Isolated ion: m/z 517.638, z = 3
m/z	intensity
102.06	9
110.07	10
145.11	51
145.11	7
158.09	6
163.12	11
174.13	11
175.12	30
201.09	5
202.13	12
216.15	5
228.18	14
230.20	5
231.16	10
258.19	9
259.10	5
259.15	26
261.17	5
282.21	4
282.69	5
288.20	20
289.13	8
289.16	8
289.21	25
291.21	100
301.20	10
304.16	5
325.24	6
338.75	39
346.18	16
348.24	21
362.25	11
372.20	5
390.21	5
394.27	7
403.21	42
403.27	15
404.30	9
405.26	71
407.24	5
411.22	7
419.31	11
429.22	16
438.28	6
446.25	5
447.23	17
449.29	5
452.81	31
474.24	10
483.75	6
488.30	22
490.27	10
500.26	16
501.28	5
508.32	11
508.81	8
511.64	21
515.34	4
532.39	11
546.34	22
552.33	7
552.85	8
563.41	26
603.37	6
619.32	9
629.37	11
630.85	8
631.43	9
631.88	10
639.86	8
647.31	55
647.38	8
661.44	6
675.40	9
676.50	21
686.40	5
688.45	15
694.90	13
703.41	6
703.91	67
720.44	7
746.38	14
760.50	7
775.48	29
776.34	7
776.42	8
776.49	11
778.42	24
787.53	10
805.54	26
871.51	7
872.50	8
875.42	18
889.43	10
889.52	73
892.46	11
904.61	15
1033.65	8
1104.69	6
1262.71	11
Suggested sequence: (+144.10)-GSGTAEVELK(+144.10)K(+144.10) (0.90)
Formula: C59[13C]9H119N16[15N]3O21 | Theoretical neutral mass: 1549.9041 Da | Explained intensity: 43% | Cleavages seen: 10 of 10 | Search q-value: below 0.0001 | Residues the ladder does not order: none
Assignments: 291.21: y1 | 647.31: b6 | 145.11: intact tag | 338.75: y3²⁺ | 452.81: y5²⁺ | 563.41: y2 | 805.54: y4 | 511.64: precursor-H2O³⁺ | 676.50: y3 | 875.42: b8 | 447.23: b4 | 346.18: b3 | 429.22: b4-H2O | 500.26: b5-H2O | 403.27: y4²⁺ | 904.61: y5 | 746.38: b7 | 202.13: b1 | 508.32: y6-H2O²⁺ | 174.13: a1 | 787.53: y4-H2O | 631.88: y9²⁺ | 102.06: immonium E | 675.40: y10²⁺ | 619.32: a6 | 289.16: b2 | 552.85: y7²⁺ | 630.85: b10²⁺ | 1033.65: y6 | 508.81: y6-NH3²⁺ | 394.27: y4-H2O²⁺ | 1104.69: y7 | 603.37: y8²⁺ | 261.17: a2 | 515.34: int. ELK(+144.10) | 282.21: y2²⁺

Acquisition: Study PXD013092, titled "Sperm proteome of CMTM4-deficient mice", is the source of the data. The biological material was derived from Mus musculus. Recorded for this sample: material: sperm; itraq mix: Cmtm4 knockout and wild type. The digestion used trypsin. MS used: Q Exactive.